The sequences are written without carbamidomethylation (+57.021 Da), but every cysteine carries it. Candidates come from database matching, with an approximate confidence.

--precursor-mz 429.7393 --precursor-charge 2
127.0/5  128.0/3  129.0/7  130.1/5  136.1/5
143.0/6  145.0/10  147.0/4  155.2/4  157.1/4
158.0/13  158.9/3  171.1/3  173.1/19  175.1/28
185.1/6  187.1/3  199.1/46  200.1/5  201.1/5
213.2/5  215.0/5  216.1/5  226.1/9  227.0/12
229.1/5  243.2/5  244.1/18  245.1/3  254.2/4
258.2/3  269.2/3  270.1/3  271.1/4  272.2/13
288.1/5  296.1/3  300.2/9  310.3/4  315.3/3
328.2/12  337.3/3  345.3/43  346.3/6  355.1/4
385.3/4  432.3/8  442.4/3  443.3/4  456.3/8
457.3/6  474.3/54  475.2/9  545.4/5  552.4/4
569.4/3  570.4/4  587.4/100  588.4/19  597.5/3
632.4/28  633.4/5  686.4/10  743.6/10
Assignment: LSSPTTPR [moderate, 65%]; alternatively GDVIGLER [very low, 15%]
Precursor neutral mass: 857.464 Da
Labelled peaks for the leading candidate: 157.1 y1-18, 158.0 y1-17, 173.1 a2, 175.1 y1, 201.1 b2, 254.2 y2-18, 270.1 b3-18, 272.2 y2, 288.1 b3, 385.3 b4, 456.3 y4-18, 474.3 y4, 475.2 y4 13C, 587.4 b6, 588.4 b6 13C

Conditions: Source species: Homo sapiens. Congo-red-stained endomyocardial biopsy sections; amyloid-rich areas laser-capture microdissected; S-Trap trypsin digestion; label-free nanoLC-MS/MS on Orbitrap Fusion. The sample: material: endomyocardial biopsy, amyloid-rich microdissected area; clinical group: cardiac amyloidosis; extract: S-Trap tryptic digest. Enzyme used for proteolysis: trypsin. Fragment spectra were generated by HCD and measured on Orbitrap Fusion. Expect fragment mass errors of up to 0.5 m/z.